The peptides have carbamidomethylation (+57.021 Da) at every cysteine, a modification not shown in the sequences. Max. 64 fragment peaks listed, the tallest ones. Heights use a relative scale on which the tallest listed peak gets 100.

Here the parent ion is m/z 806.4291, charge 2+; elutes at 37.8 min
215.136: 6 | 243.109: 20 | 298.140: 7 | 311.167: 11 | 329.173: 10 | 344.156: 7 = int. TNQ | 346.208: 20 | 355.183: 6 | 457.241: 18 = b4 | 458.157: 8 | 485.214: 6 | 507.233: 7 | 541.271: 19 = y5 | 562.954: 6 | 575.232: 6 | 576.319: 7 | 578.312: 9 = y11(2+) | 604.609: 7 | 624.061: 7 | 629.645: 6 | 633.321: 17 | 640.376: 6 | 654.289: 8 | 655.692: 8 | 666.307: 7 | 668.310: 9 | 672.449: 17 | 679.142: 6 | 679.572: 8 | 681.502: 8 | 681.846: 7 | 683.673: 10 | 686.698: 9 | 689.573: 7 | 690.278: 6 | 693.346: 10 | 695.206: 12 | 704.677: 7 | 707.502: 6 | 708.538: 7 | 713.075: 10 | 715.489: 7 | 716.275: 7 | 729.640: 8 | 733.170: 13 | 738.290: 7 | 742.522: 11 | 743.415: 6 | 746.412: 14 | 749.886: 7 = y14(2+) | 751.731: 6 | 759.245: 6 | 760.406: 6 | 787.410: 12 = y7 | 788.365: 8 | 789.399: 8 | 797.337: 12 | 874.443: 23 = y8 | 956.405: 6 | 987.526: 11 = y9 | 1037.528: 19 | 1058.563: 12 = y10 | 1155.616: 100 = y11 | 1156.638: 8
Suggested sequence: LTNQPALSFVGEHAK
Conf.: very high
Modified residues: none; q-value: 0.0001; Protein: GTP-binding nuclear protein (TGME49_248340, A0A125YV46); Residues: 182-196; Taxon: Toxoplasma gondii; Measured neutral mass: 1610.844 Da; Stretches of unproven order: T2-Q4, F9-V10, G11-K15

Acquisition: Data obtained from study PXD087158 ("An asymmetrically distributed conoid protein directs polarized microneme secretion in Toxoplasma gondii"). The sample originates from Toxoplasma gondii ME49. Proximity-labelling proteomics in Toxoplasma gondii to map protein neighbourhoods of the inner conoid. CF5-TurboID samples were compared with cytosolic TurboID controls, and N- and C-terminal ICAT TurboID fusions were compared with matching controls, with two to three biological replicates each. Experimental condition: extract: streptavidin enrichment of biotinylated proteins, in-gel tryptic digest. Peptides were generated by digestion with trypsin.